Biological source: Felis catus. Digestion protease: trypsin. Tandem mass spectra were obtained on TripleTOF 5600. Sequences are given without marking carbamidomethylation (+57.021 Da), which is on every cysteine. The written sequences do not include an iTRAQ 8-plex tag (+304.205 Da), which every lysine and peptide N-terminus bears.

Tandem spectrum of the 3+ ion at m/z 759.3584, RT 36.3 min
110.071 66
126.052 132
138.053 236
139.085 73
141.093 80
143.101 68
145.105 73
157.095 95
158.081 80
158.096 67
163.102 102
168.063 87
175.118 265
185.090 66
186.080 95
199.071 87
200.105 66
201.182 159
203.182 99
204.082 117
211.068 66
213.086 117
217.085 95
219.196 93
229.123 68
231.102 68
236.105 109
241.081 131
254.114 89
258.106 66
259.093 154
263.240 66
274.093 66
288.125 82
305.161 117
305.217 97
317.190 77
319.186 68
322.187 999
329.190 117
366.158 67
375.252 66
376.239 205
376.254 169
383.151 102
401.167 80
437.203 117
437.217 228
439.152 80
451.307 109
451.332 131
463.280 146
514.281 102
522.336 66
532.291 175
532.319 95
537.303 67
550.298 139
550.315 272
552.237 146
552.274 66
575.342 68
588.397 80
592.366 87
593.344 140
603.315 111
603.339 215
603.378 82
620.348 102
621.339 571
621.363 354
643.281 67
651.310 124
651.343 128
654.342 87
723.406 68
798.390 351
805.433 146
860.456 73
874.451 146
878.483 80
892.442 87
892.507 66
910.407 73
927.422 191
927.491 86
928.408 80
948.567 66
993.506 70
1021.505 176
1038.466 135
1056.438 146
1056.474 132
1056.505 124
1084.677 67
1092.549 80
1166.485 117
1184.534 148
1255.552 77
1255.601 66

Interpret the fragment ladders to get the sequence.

With a charge of 3+, the precursor at m/z 759.3584 amounts to 2275.053 Da as a neutral molecule.

y ladder, read from the C-terminal end, beginning with water plus a proton (19.018):
y1 175.118: +156.100 = R
y2 322.187: +147.069 = F
y3 437.217: +115.030 = D
y4 552.237: +115.020 = D
y5 651.310: +99.073 = V
y6 798.390: +147.080 = F
y7 927.422: +129.032 = E
y8 1056.474: +129.052 = E
y9 1184.534: +128.060 = Q
y10 1255.552: +71.018 = A
Remaining mass between the last y ion and MH+: 1020.51 = a gap, left open

Series: b; read from: N-terminus; start: a proton (1.007):
b1 376.254: +375.247 = A with the terminal +304.21
b2 463.280: +87.026 = S
b3 550.315: +87.035 = S
b4 621.339: +71.024 = A
b6 805.433: +184.094 = a gap that may be P + S (this step gives no order)
b8 1021.505: +216.072 = a gap that may be D + T, or E + S (this step gives no order)
b9 1092.549: +71.044 = A

That gives ASSA[184.094][216.072]AQEEFVDDFR; these steps do not settle the rest.

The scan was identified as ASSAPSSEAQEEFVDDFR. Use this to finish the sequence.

- PS: calculated 184.085, observed 184.094
- SE: calculated 216.075, observed 216.072
Peptide mass: 2275.055 Da (calculated).

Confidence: 0.99
Peak annotations: y2 at 322.187 | b4 at 621.339 | y6 at 798.390 | b3 at 550.315 | y1 at 175.118 | y3 at 437.217 | b4-H2O at 603.339 | y7 at 927.422 | b8 at 1021.505 | b1 at 376.254 | y9 at 1184.534 | y4 at 552.237 | b7-H2O at 874.451 | b2 at 463.280 | b6 at 805.433 | y8-H2O at 1038.466 | y8 at 1056.474 | y5 at 651.310 | y2-NH3 at 305.161 | int(PSSE) at 401.167 | b9 at 1092.549 | y10 at 1255.552 | y7-NH3 at 910.407